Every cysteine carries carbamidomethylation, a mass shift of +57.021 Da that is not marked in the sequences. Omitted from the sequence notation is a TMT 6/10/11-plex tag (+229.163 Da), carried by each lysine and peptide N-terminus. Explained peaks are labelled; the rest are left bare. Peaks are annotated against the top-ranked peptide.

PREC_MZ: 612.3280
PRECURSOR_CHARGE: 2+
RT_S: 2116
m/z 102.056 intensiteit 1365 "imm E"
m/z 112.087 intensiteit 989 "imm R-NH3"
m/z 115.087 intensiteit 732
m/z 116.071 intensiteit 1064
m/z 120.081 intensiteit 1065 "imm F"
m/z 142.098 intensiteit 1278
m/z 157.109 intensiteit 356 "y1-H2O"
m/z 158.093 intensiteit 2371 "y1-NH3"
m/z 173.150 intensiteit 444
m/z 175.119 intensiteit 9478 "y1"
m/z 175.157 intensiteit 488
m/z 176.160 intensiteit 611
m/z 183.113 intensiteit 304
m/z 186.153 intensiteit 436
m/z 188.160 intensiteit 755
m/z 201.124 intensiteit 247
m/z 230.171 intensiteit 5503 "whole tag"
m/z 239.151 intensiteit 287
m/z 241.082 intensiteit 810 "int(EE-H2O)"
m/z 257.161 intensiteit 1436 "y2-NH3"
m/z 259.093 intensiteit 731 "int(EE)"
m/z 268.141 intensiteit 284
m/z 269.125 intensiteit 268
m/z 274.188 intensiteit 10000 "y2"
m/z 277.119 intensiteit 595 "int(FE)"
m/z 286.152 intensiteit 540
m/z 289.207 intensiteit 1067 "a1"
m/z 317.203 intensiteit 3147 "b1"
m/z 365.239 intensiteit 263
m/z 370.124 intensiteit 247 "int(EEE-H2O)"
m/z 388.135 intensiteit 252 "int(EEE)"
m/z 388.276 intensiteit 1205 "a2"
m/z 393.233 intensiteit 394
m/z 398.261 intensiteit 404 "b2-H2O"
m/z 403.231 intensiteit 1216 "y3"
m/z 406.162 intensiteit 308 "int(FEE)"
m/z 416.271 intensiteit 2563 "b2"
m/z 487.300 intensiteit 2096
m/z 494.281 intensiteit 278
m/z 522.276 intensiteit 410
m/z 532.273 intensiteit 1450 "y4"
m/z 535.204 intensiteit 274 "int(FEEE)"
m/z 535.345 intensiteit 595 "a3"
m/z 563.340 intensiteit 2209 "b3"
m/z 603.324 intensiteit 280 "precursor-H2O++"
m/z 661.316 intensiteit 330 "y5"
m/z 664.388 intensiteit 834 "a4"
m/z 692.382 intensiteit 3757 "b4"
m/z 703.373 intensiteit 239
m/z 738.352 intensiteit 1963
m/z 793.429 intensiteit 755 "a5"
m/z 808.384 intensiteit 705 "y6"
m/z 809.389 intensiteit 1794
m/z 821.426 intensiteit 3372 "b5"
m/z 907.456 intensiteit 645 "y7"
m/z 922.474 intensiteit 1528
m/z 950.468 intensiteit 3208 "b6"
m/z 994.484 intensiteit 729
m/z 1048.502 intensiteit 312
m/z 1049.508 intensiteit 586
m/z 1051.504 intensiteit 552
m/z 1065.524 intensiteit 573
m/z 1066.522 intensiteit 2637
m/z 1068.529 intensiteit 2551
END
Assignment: SVFEEEVR
How sure: almost certain, 99%
Could also be: none
Modifications: only the fixed ones | Chemical formula: C51[13C]4H87N12[15N]O18 | Bonds covered: 7 of 7 | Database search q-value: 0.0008 | Residues the ladder does not order: none
Further peaks fit a co-eluting peptide: YETDAIQR (2+, m/z 612.83): y4 487.300, b2 522.276, y6 703.373, b4 738.352, b5 809.389, b6 922.474

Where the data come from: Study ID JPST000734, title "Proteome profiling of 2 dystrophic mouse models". The sample was sourced from Mus musculus. The sample: strain: C57BL/6 background; material: tibialis anterior muscle; health: mixed: healthy and Duchenne muscular dystrophy models; multiplexed genotypes: wild type, mdx, mdx52 (3 mice each); fraction: IEF fraction 33. The protein sample was treated with trypsin for digestion. MS2 spectra: HCD, acquired on Q Exactive.